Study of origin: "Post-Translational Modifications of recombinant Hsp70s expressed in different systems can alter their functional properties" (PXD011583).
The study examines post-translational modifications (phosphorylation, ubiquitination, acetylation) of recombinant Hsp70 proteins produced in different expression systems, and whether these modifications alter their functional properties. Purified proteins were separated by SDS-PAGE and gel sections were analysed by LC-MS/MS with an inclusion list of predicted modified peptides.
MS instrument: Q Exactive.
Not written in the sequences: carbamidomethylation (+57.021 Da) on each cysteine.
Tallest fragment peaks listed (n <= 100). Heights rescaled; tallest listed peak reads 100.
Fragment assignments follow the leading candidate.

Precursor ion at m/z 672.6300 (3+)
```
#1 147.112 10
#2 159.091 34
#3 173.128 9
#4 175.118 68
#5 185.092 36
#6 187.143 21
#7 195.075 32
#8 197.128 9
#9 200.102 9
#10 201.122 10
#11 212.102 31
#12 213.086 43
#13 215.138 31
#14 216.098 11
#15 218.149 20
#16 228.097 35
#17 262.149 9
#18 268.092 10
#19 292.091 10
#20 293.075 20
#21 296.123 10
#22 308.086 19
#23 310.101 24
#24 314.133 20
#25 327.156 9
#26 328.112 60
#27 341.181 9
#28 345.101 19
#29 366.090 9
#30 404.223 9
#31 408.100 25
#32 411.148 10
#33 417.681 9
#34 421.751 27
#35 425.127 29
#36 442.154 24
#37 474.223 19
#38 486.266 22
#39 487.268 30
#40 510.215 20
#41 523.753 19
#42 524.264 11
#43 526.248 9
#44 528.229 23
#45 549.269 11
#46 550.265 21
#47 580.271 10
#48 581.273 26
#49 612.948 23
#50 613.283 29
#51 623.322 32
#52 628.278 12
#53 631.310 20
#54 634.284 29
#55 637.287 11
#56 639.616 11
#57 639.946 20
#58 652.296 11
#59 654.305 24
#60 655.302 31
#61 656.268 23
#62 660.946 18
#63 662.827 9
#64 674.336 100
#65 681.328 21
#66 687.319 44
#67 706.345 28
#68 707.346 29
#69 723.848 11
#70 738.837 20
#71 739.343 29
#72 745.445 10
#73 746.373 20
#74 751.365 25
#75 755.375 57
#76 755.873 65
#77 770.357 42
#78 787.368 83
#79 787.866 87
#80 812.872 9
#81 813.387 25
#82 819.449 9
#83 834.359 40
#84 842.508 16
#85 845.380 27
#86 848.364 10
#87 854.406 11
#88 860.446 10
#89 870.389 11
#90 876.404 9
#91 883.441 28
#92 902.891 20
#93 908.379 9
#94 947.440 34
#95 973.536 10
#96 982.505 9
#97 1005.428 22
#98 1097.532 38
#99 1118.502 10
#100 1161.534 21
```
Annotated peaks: 175.118 y(1) +R, 550.265 y(4) +M(+15.99)LD, 687.319 y(5) +H, 834.359 y(6) +M(+15.99), 417.681 y(6)^2, 947.440 y(7) +I, 474.223 y(7)^2, 523.753 y(8)^2 +V, 1161.534 y(9) +D, 581.273 y(9)^2, 681.328 y(11)^2 +TV, 738.837 y(12)^2 +D, 787.368 y(13)^2 +P, 634.284 y(16)^3 +PDD, 213.086 b(2) +N(+0.98)P, 328.112 b(3) +D, 486.266 y(4)-CH4SO, 623.322 y(5)-CH4SO, 770.357 y(6)-CH4SO, 883.441 y(7)-CH4SO, 982.505 y(8)-CH4SO, 1097.532 y(9)-CH4SO, 549.269 y(9)-CH4SO^2, 755.375 y(13)-CH4SO^2, 195.075 b(2)-H2O, 310.101 b(3)-H2O, 425.127 b(4)-H2O, 185.092 a(2), 296.123 PDT-H2O internal, 314.133 PDT internal, 528.229 PDTVD internal, 524.264 y(8)^2+i, 739.343 y(12)^2+i, 755.873 y(13)-CH4SO^2+i, 787.866 y(13)^2+i
Candidate: N(+0.98)PDDPDTVDVIM(+15.99)HM(+15.99)LDR
Match probability: 0.70
Alternative assignments: NPDDPDTVDVIM(+15.99)HM(+15.99)LDR via the M+1 peak 0.30
Either deamidation, or the instrument picked a heavier isotope.